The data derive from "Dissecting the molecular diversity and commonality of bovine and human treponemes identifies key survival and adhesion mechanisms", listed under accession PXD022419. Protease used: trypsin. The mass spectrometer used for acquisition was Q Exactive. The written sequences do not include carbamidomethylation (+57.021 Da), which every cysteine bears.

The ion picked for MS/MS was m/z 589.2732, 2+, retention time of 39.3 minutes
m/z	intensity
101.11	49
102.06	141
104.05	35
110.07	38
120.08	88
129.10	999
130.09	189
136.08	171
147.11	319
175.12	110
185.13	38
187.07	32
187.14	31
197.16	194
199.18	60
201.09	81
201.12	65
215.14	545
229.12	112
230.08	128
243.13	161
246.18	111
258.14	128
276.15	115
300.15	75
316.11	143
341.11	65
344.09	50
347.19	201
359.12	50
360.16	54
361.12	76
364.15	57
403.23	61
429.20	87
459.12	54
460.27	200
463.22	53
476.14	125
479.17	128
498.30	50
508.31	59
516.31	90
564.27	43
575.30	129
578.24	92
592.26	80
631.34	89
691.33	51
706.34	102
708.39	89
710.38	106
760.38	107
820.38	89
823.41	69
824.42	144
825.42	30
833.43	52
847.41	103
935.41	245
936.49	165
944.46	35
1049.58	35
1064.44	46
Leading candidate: LEDNMDLAEK
Match confidence: confident, 99%
Mods: none
Precursor mass error: -1.2 ppm
Explained intensity: 55%
From protein: Asparagine--tRNA ligase (asnS, A0AA87TEW4)
Fragment ions: 101.11 [immonium K]; 102.06 [immonium E]; 104.05 [immonium M]; 129.10 [y1-H2O]; 130.09 [y1-NH3]; 147.11 [y1]; 215.14 [a2]; 243.13 [b2]; 258.14 [y2-H2O]; 276.15 [y2]; 300.15 [int DLA]; 341.11 [int EDN-H2O]; 347.19 [y3]; 359.12 [int EDN]; 360.16 [int MDL]; 361.12 [int DNM]; 460.27 [y4]; 476.14 [int DNMD]; 575.30 [y5]; 706.34 [y6]; 820.38 [y7]; 935.41 [y8]; 1064.44 [y9]
Likely interfering peptide: KIIDAEYVVK, 2+, precursor 589.34. Ions: 246.18 [y2]; 508.31 [y4]; 708.39 [y6]; 823.41 [y7]; 833.43 [b7]; 1049.58 [y9]